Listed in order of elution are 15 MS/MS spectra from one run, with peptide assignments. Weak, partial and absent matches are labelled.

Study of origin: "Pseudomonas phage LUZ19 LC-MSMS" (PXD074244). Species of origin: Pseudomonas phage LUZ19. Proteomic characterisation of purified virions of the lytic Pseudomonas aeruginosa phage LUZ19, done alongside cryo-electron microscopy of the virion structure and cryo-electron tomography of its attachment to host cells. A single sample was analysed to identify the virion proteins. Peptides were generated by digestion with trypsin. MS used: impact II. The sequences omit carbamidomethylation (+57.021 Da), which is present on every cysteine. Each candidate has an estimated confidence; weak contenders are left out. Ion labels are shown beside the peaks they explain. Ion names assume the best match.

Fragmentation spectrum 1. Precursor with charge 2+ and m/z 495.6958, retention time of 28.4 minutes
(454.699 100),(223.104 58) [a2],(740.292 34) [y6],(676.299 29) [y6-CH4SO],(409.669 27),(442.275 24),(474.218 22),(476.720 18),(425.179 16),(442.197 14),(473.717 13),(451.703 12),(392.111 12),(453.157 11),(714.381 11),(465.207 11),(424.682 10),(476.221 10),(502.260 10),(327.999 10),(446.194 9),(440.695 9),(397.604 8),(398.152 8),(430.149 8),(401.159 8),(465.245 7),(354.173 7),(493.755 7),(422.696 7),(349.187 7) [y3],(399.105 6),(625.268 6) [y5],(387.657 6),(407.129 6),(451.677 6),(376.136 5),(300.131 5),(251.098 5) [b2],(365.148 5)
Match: SYDEM[+15.9949]MAK
Estimated probability: 0.70
Runners-up: SYDEMM[+15.9949]AK 0.20
The doubt is over which residue is modified.

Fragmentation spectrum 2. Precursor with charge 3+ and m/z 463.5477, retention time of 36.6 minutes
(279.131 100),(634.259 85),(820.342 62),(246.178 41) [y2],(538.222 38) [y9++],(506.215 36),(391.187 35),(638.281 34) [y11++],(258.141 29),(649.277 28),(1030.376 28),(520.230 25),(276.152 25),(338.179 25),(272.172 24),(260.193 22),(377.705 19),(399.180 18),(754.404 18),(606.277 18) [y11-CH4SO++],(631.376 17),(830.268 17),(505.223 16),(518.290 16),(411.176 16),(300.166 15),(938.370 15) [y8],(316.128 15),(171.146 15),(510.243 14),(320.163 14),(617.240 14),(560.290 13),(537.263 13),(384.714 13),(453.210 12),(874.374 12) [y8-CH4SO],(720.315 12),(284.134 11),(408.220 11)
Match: ISLHDM[+15.9949]DEADVK
Estimated probability: 0.90

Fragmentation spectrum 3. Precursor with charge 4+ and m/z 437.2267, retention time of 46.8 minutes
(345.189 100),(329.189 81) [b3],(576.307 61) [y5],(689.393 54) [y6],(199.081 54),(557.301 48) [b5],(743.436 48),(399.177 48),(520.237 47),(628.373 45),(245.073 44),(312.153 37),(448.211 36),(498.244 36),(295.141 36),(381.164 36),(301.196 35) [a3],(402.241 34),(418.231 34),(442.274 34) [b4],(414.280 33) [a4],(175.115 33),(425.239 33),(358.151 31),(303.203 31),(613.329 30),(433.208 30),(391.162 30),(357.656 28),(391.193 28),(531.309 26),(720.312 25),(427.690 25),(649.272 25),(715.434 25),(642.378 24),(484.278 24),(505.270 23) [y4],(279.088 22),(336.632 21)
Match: RATIDEANWLASDRK
Estimated probability: 0.90

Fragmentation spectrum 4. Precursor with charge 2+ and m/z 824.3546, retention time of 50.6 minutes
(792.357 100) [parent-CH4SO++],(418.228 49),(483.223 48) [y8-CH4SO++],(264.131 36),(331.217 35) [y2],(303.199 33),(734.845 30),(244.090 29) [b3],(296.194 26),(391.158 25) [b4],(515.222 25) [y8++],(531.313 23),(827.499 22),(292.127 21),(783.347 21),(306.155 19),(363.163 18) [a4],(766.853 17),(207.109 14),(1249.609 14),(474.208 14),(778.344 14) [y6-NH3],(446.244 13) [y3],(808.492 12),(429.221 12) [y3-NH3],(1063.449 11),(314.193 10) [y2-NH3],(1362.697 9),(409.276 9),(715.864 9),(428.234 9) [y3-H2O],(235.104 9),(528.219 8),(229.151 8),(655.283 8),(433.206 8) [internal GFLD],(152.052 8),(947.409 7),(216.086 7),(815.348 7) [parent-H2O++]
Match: DAGFLDSM[+15.9949]SFDDRR
Estimated probability: 0.90

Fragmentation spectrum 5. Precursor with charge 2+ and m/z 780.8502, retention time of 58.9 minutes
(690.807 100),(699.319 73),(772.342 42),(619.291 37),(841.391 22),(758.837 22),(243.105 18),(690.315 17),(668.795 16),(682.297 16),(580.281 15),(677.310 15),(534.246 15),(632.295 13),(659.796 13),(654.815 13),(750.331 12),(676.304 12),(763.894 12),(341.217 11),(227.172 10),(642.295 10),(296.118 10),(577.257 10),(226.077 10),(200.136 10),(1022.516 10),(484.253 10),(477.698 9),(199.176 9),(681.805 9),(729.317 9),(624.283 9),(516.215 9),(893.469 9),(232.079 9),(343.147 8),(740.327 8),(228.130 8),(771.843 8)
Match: no peptide assigned

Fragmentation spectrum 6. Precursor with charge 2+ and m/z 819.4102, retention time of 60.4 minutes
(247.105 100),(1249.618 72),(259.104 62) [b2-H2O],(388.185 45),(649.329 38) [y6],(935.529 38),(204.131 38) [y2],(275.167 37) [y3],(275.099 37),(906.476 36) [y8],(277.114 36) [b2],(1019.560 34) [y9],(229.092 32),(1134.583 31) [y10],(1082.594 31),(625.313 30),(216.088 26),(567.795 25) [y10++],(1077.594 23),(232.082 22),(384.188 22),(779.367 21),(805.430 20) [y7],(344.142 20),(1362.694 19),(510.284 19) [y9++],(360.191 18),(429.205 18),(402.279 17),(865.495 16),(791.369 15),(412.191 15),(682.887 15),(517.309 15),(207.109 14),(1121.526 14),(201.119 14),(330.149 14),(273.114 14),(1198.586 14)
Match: [+42.0106]-SFLNDLTRPNYAGK
Estimated probability: 0.99

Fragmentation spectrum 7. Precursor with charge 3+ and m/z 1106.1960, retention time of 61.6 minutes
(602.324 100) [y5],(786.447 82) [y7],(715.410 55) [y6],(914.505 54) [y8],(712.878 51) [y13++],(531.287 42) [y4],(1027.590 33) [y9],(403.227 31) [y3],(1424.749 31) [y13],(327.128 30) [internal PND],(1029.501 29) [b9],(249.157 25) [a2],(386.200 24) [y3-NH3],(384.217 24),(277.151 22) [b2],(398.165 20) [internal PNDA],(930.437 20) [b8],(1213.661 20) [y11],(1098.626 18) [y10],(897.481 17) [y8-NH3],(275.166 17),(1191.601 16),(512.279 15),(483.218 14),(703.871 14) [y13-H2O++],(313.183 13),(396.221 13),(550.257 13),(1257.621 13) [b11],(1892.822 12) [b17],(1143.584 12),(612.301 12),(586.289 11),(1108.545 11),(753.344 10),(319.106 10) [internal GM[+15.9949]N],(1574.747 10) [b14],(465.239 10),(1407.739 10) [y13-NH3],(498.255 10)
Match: YLSQEATHVLDSTEGM[+15.9949]NPNDALQALAQQQK
Estimated probability: 0.99

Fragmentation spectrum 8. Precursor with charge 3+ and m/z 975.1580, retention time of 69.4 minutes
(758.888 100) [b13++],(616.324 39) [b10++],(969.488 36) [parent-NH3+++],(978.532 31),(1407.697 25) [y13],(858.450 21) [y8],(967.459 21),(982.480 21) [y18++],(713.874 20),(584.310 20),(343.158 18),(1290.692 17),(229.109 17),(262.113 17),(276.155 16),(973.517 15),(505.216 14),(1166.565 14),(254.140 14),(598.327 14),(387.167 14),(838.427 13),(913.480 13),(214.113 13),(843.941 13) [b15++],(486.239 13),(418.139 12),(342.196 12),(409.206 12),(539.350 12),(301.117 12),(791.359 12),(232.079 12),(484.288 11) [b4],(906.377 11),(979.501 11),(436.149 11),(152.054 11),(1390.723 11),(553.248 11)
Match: RVVETFIDRDLGDAVYSEGLTPMSPR
Estimated probability: 0.60

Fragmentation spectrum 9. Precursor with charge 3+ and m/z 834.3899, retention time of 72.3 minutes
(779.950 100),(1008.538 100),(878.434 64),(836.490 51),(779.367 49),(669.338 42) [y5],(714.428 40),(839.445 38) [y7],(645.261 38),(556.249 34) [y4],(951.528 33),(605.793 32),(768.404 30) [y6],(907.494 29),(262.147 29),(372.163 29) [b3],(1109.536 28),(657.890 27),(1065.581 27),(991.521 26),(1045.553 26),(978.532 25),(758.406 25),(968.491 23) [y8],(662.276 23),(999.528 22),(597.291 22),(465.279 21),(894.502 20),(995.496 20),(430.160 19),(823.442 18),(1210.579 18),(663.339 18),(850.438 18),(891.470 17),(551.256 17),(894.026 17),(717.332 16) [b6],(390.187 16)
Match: AWNMLTGESDLSNNEAVLSMYR
Estimated probability: 0.90

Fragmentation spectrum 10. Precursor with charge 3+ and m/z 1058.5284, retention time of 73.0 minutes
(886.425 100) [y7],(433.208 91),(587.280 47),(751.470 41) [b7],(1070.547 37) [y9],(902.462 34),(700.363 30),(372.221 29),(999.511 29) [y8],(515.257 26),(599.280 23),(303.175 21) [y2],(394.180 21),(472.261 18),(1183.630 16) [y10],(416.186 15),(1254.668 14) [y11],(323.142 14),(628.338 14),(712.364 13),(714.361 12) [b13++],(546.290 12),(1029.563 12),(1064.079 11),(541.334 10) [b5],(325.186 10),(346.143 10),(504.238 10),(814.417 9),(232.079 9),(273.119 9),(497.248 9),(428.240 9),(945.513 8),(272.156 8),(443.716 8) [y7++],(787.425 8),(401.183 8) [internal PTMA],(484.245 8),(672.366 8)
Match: KIGELPIPSM[+15.9949]DETYPTMAIALPELEDQR
Estimated probability: 0.65
Runners-up: KIGELPIPSMDETYPTM[+15.9949]AIALPELEDQR 0.25
The doubt is over which residue is modified.

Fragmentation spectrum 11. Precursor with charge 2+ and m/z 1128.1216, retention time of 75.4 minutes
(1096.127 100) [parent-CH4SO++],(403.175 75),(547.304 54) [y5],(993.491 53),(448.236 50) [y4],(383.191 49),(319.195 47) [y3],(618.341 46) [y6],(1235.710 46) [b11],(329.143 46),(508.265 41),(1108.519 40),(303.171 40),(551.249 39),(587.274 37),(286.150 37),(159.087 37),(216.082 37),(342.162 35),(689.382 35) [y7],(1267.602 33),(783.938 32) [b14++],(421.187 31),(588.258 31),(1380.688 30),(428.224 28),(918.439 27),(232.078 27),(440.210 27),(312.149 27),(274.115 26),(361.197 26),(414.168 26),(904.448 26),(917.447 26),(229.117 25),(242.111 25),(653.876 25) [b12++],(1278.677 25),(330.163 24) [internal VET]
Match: KVRPELVANLDALM[+15.9949]AAVETAK
Estimated probability: 0.90

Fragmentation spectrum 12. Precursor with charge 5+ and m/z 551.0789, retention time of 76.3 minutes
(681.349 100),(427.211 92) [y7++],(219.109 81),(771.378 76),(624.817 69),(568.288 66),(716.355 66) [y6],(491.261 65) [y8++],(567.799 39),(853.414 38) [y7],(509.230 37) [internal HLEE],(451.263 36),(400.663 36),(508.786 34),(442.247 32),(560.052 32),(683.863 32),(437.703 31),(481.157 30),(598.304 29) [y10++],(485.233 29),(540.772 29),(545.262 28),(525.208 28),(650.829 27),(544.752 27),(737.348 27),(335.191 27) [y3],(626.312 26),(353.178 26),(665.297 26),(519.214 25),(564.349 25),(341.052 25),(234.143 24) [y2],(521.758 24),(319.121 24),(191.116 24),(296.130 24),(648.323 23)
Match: NADVDIHLEEHLGIVDKHFAYTSK
Estimated probability: 0.90

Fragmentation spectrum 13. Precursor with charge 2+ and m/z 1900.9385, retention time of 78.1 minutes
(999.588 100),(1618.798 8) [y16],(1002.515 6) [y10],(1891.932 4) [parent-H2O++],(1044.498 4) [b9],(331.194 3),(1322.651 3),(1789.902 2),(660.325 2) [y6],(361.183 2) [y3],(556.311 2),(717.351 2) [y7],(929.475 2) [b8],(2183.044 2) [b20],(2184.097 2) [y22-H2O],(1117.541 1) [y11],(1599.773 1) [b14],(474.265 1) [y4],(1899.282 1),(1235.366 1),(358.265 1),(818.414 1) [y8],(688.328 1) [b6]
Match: YPLDQAQLDEAQVQGQLDAVPTVGFDALTGGEIGER
Estimated probability: 0.90

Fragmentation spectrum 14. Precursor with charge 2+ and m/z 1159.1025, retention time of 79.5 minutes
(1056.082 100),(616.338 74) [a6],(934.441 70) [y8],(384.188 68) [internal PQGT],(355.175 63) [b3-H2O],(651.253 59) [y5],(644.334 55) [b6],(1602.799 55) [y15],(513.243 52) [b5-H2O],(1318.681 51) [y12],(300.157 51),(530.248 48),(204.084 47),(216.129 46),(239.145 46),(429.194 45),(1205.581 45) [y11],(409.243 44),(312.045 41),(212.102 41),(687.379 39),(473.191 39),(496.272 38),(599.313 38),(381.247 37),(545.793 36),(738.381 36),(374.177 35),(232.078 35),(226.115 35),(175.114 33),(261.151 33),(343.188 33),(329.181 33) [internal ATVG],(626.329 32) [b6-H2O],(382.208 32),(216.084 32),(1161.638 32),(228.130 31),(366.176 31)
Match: FPQGTLAGQVLATVGLICNSDR
Estimated probability: 0.90

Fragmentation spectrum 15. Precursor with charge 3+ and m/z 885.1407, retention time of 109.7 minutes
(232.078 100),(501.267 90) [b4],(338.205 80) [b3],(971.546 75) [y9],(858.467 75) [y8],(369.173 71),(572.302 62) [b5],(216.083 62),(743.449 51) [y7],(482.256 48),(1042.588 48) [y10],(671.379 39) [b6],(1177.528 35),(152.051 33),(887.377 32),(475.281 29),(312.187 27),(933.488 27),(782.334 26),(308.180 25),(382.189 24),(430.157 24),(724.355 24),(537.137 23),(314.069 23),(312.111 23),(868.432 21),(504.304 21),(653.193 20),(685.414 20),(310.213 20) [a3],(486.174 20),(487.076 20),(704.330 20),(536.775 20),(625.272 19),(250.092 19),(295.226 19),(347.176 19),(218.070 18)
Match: [-17.0265]-QLLYAVQEGINTANLALDGVLDAIR
Estimated probability: 0.90